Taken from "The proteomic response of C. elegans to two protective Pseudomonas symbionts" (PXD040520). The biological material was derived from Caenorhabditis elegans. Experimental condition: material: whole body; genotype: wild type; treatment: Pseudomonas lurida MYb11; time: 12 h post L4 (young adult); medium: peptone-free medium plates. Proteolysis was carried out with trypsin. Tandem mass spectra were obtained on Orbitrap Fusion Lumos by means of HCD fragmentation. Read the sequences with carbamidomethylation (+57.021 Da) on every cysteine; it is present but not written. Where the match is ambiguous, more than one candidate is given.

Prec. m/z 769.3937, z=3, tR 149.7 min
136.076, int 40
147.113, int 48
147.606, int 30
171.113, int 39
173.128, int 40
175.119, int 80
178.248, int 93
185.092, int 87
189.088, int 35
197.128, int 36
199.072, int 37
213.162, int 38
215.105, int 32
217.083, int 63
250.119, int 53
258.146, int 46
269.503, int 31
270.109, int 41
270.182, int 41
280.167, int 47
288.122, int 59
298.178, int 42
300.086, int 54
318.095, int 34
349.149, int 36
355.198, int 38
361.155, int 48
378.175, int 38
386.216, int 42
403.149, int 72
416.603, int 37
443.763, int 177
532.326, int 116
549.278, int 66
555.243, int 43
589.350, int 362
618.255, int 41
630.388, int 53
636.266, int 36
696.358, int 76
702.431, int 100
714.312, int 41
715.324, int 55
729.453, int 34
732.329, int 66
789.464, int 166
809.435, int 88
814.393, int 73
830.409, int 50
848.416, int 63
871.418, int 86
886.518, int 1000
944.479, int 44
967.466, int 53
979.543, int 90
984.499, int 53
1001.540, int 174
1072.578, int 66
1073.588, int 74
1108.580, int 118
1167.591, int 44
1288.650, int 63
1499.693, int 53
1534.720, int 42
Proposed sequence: GANYTEIVGIDTADPSLGPIFR (confident, 99%)
Error: +0.1 ppm
Explained intensity: 67%
Cleavages seen: 11 of 21
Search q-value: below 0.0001
From protein: Tripeptidyl-peptidase 2 (tpp-2, Q09541)
Species: Caenorhabditis elegans
Measured neutral mass: 2305.159 Da
Order taken from the database: G1-E6, I7-V8, G9-I10, D11-T12, P19-F21
Fragment assignments:
175.119  y1
532.326  y4
589.350  y5
702.431  y6
789.464  y7
886.518  y8
443.763  y8²⁺
1001.540  y9
1072.578  y10
1288.650  y12
636.266  b6
848.416  b8
618.255  b6-H2O
732.329  b7-NH3
830.409  b8-H2O
1499.693  b15-H2O
171.113  int(GI)
185.092  int(PS)
189.088  int(DT-CO)
199.072  int(DT-H2O)
213.162  int(IV)
217.083  int(DT)
258.146  int(SLG)
270.109  int(DTA-H2O)
270.182  int(IVG)
280.167  int(PSL-H2O)
288.122  int(DTA)
298.178  int(PSL)
349.149  int(ANY)
355.198  int(PSLG)
403.149  int(DTAD)
136.076  imm(Y)
1073.588  y10+i